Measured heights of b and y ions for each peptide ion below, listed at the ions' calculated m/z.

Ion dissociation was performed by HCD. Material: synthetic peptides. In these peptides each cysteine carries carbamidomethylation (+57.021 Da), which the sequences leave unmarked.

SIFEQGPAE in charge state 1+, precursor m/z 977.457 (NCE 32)
148.060	4	y1
201.123	51	b2
219.098	10	y2
316.150	100	y3
348.192	48	b3
373.172	81	y4
477.234	29	b4
501.230	26	y5
605.293	4	b5
662.314	15	b6
777.341	4	y7

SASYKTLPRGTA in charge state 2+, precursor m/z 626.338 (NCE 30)
159.076	14	b2
246.108	24	b3
409.172	9	b4
422.256	26	y8 2+
501.278	38	y5
503.788	14	y9 2+
547.304	42	y10 2+
614.362	30	y6
638.314	12	b6
715.410	100	y7
843.505	49	y8
1006.568	14	y9

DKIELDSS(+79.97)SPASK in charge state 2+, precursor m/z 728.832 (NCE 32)
147.113	21	y1
234.145	31	y2
244.129	100	b2
305.182	8	y3
357.213	81	b3
402.235	80	y4
486.256	38	b4
489.267	37	y5
599.340	18	b5
714.367	15	b6
858.324	17	y8
971.408	23	y9
1100.451	22	y10
1213.535	18	y11

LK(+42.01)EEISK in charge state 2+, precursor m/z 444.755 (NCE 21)
147.113	9	y1
234.145	15	y2
284.197	48	b2
347.229	7	y3
388.213	21	y6 2+
413.239	7	b3
476.271	8	y4
542.282	10	b4
605.314	100	y5
655.366	5	b5
742.398	3	b6
775.420	48	y6

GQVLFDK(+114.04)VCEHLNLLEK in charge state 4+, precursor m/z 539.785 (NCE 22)
147.113	1	y1
186.087	35	b2
285.156	12	b3
398.240	3	b4
418.889	1	y10 3+
498.280	1	y8 2+
499.601	6	y11 3+
537.943	12	y12 3+
545.308	1	b5
578.295	12	y9 2+
581.290	1	b9 2+
586.966	36	y13 3+
616.366	1	y5
624.661	58	y14 3+
627.829	12	y10 2+
657.684	100	y15 3+
660.335	1	b6
748.898	4	y11 2+
806.412	10	y12 2+
879.946	23	y13 2+
936.488	2	y14 2+